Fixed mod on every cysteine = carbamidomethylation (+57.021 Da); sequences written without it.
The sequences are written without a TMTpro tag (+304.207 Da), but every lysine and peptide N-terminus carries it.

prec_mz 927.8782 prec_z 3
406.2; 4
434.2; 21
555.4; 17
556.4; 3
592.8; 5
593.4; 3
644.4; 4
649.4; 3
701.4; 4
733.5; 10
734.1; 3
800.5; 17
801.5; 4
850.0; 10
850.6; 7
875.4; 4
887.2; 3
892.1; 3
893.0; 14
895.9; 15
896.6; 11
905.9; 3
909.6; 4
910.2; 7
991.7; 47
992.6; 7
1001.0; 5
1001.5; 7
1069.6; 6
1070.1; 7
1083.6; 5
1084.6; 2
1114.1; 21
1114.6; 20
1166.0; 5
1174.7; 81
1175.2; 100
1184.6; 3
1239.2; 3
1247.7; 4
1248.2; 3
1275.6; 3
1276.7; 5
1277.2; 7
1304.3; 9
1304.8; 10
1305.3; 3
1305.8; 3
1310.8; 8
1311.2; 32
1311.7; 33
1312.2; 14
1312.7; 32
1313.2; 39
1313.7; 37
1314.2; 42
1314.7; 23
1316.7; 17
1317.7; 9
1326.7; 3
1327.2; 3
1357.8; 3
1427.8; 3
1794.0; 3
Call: EPLGVPGELLRPVEPLPEPVALR (confidence 99%)
Modifications: only the fixed ones
Share of listed intensity explained: 37%
Bonds covered: 10 of 22
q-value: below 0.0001
Protein: Signal transduction response regulator (KY5_2257c, A0A291Q709)
Residues whose order the peaks leave open: P2-L3, P6-E8, L9-R11, P12-E14, P15-E18, P19-A21
Assignments: 406.2 a(1); 434.2 b(1); 555.4 y(5); 556.4 y(5) iso1; 644.4 b(3); 701.4 b(4); 733.5 b(11) 2+; 800.5 b(5); 801.5 b(5) iso1; 850.0 y(15) 2+; 887.2 b(14)-H2O 2+; 895.9 b(14) 2+; 991.7 y(18) 2+ or y(9); 1070.1 y(20) 2+; 1083.6 b(8); 1084.6 b(8) iso1; 1114.1 b(18) 2+; 1174.7 y(22) 2+; 1247.7 b(21) 2+; 1304.3 b(22) 2+; 1316.7 y(12); 1317.7 y(12) iso1

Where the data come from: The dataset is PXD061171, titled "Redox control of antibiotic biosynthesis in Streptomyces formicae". Species: Streptomyces formicae. Recorded for this sample: material: whole-cell biomass; medium: SFM agar; time: 5 days growth. Digestion was done with trypsin. MS instrument: Orbitrap Eclipse | fragmentation: CID. Fragment m/z values are accurate only to about 0.5.